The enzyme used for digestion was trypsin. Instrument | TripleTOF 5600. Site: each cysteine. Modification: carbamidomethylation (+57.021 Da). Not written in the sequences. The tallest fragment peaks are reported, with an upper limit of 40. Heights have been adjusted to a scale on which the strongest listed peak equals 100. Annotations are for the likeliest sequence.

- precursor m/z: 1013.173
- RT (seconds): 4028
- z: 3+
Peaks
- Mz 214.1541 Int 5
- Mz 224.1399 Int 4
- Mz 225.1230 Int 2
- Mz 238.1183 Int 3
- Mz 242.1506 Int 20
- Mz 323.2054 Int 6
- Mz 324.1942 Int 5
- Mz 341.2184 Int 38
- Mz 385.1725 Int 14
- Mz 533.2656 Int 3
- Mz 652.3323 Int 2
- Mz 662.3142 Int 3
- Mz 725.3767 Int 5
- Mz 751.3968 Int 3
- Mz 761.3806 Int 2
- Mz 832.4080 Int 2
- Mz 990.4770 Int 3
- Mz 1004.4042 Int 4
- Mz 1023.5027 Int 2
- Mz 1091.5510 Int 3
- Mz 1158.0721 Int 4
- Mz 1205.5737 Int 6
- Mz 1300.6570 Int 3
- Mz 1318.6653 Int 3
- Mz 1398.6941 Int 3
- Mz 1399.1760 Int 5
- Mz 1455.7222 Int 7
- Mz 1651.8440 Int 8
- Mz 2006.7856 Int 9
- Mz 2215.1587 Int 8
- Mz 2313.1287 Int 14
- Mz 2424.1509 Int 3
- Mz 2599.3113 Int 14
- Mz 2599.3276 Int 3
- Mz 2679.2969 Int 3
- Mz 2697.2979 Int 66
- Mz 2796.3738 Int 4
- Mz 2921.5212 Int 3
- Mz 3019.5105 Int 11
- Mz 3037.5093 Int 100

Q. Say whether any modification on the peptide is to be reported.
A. Reportable modification: yes; phosphorylation on S13.

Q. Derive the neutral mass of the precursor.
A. Subtract 1.00728 from the m/z and multiply the result by 3: 3036.497 Da.

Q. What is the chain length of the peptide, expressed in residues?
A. Residue count: 29.

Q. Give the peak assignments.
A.
- 533.27: y5
- 662.31: y6 +E
- 761.38: y7 +V
- 832.41: y8 +A
- 990.48: y10 +SA
- 1091.55: y11 +T
- 1205.57: y12 +N
- 1318.67: y13 +L
- 1455.72: y14 +H
- 1651.84: y16 +PV
- 1023.50: y19^2 +VQS[Phospho]
- 2313.13: y22 +PVA
- 2697.30: y26
- 2796.37: y27 +V
- 1398.69: y27^2
- 242.15: b2 +QL
- 341.22: b3 +V
- 725.38: b7
- 1300.66: y13-18
- 2215.16: y22-98
- 2424.15: y23-18
- 2599.31: y26-98
- 2679.30: y26-18
- 224.14: b2-18
- 225.12: b2-17
- 323.21: b3-18
- 324.19: b3-17
- 214.15: a2
- 3037.51: precursor
- 385.17: PSAE internal

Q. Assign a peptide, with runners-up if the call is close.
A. QLVPSAEPVAVQS[Phospho]PVHLNTSAAVESAEAR - very high, 99%

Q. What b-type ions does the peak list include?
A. b2, b3 and b7.